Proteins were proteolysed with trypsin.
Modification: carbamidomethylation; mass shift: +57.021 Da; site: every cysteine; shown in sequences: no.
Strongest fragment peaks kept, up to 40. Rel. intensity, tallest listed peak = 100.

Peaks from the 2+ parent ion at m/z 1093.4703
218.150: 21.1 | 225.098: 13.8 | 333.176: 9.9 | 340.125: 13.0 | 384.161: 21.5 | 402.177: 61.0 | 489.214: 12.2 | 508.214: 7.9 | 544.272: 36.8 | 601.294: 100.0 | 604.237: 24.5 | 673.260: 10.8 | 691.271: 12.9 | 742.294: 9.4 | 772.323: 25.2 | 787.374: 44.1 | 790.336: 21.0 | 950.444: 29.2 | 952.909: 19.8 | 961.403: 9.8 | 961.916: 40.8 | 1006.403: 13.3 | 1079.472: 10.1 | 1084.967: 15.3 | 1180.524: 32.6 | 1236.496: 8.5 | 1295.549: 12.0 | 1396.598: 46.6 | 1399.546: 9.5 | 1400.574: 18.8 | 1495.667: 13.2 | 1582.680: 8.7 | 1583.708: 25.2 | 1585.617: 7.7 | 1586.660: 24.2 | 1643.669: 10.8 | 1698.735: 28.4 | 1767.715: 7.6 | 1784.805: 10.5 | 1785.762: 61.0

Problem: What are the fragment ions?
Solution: 218.15 [y2], 333.18 [y3], 544.27 [y5], 601.29 [y6], 787.37 [y7], 950.44 [y8], 1079.47 [y9], 1180.52 [y10], 1295.55 [y11], 1396.60 [y12], 1495.67 [y13], 1582.68 [y14], 961.40 [y17++], 402.18 [b3], 489.21 [b4], 604.24 [b5], 691.27 [b6], 790.34 [b7], 1006.40 [b9], 1236.50 [b11], 1399.55 [b12], 1585.62 [b13], 1767.72 [y16-NH3], 952.91 [y17-NH3++], 384.16 [b3-H2O], 673.26 [b6-H2O], 772.32 [b7-H2O], 1084.97 [parent-NH3++], 225.10 [int HS], 340.13 [int HSD]

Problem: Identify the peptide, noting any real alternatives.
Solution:
1) TYHSDSVTDTEYWGPNDAK - 0.99

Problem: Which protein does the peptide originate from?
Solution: Methyltransferase (SMACR_09737, A0A8S8ZEK7), residues 109 to 127; the same sequence is also encoded elsewhere (other genes: 2).